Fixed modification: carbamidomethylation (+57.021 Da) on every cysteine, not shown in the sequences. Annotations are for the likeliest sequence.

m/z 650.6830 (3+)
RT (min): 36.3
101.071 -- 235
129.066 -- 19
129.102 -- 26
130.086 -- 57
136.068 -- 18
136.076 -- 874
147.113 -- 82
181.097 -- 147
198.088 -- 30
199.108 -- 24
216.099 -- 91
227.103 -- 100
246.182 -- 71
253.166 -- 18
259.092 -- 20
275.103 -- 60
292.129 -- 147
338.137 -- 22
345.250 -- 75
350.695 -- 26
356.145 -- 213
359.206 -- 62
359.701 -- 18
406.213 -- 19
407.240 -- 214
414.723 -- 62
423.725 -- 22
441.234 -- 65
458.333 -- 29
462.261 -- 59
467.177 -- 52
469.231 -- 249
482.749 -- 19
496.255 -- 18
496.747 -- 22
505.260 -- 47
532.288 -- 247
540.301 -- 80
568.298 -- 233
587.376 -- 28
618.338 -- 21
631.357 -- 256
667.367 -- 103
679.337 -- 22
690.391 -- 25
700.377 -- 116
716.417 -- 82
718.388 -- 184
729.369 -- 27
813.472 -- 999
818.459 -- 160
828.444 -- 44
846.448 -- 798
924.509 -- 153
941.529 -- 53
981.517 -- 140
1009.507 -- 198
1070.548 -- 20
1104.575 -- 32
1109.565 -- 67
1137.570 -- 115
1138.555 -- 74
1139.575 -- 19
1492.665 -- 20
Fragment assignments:
  147.113 y1 +K
  246.182 y2 +V
  345.250 y3 +V
  458.333 y4 +I
  587.376 y5 +E
  716.417 y6 +E
  813.472 y7 +P
  407.240 y7^2+
  941.529 y8 +Q
  532.288 b4
  631.357 b5 +V
  718.388 b6 +S
  359.701 b6^2+
  846.448 b7 +Q
  423.725 b7^2+
  1009.507 b8 +Y
  505.260 b8^2+
  1137.570 b9 +Q
  129.102 y1-H2O
  130.086 y1-NH3
  924.509 y8-NH3
  462.261 y8-H2O^2+
  253.166 b2-NH3
  700.377 b6-H2O
  350.695 b6-H2O^2+
  828.444 b7-H2O
  414.723 b7-H2O^2+
  496.255 b8-H2O^2+
  496.747 b8-NH3^2+
  690.391 a6
  981.517 a8
  198.088 int SQ-H2O
  199.108 int PE-CO
  216.099 int SQ
  227.103 int PE
  259.092 int EE
  292.129 int QY
  338.137 int PEE-H2O
  356.145 int PEE
  469.231 int PEEI
  568.298 int PEEIV
  667.367 int PEEIVV
  101.071 Q immonium
  136.076 Y immonium
Peptide candidates:
#1 LRFDVSQYQPEEIVVK (99%)
Modifications: none | Chemical formula: C89H140N22O27 | Monoisotopic mass: 1949.0258 Da | Share of listed intensity explained: 87% | Cleavages seen: 12 of 15 | Source protein: Per a 16 allergen (A0A481SQK2) | Protein's organism: Periplaneta americana | Neutral mass: 1949.027 Da | Stretches of unproven order: L1-D4

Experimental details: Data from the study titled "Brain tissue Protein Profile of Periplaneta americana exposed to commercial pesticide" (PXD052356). Material from Periplaneta americana was analysed. The sample: material: brain tissue; treatment: commercial pesticide (Laxman Rekha). Digestion was done with trypsin. Spectra were acquired by HCD fragmentation; the instrument was Q Exactive.